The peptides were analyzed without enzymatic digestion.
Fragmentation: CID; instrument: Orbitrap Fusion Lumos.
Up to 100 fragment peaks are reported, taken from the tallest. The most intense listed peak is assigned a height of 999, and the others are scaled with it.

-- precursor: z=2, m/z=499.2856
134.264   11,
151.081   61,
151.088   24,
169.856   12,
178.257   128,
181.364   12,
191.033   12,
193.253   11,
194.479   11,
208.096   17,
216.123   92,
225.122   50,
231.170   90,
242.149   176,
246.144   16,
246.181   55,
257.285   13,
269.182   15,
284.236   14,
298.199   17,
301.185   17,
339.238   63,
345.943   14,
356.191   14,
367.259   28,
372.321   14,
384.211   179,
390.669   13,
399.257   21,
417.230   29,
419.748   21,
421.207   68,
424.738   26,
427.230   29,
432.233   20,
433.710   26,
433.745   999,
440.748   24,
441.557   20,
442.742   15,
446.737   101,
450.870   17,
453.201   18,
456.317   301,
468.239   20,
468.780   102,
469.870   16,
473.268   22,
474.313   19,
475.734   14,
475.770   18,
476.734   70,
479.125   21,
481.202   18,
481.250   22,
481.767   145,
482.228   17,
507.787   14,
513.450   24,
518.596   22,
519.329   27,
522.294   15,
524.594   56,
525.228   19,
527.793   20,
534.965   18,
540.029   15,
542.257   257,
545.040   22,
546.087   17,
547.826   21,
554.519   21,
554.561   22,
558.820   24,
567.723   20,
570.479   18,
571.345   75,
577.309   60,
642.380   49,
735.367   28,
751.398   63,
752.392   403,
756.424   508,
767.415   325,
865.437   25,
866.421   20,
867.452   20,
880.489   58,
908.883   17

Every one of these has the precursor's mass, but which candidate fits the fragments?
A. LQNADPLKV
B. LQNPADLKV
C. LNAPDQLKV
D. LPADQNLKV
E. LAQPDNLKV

The answer is LQNADPLKV, option A. Matched b and y ions by option: 13 for A, 9 for B, 5 for C, 6 for D and 5 for E.

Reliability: confident
Annotation: 225.122 [b2-NH3]; 242.149 [b2]; 246.181 [y2]; 339.238 [int PLK]; 356.191 [b3]; 427.230 [b4]; 432.233 [b8-NH3^2+]; 440.748 [b8^2+]; 442.742 [y8^2+]; 456.317 [y4]; 525.228 [b5-NH3]; 542.257 [b5]; 571.345 [y5]; 642.380 [y6]; 735.367 [b7-NH3]; 752.392 [b7]; 756.424 [y7]; 867.452 [y8-NH3]; 880.489 [b8]